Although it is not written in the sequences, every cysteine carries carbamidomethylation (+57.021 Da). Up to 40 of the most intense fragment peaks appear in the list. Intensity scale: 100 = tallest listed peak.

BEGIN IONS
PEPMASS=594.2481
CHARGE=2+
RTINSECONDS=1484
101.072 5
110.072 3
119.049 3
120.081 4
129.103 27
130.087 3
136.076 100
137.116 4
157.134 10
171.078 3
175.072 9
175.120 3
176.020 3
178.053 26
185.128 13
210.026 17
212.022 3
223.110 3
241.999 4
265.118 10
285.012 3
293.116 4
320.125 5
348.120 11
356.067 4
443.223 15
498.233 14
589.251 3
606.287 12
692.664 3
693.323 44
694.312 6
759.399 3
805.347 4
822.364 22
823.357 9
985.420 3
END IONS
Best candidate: DSYESYGNSR[Label:13C(6)15N(4)]
Est. probability: 0.99
Mods: a heavy SILAC label on R10; Elemental formula: C42[13C]6H68N10[15N]4O21; Error: +4.2 ppm; Explained intensity: 60%; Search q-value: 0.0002; Neutral mass: 1186.482 Da; Residues whose order the peaks leave open: D1-S2, G7-S9
Interpreted peaks: imm. Y at 136.076, a2 at 175.072, y1 at 185.128, int YE-CO at 265.118, int YE at 293.116, b3-H2O at 348.120, y4 at 443.223, y5-NH3 at 589.251, y5 at 606.287, y6 at 693.323, y7-NH3 at 805.347, y7 at 822.364, y8 at 985.420

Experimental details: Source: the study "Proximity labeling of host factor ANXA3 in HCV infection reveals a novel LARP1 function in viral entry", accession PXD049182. Recorded for this sample: organism: Homo sapiens; hepatitis C virus; strain: Huh7.5; material: cell lysate streptavidin pull-down; extract: biotinylated proteins, streptavidin enrichment, in-gel trypsin digest. The digest was prepared with trypsin. MS2 spectra: HCD, acquired on Q Exactive.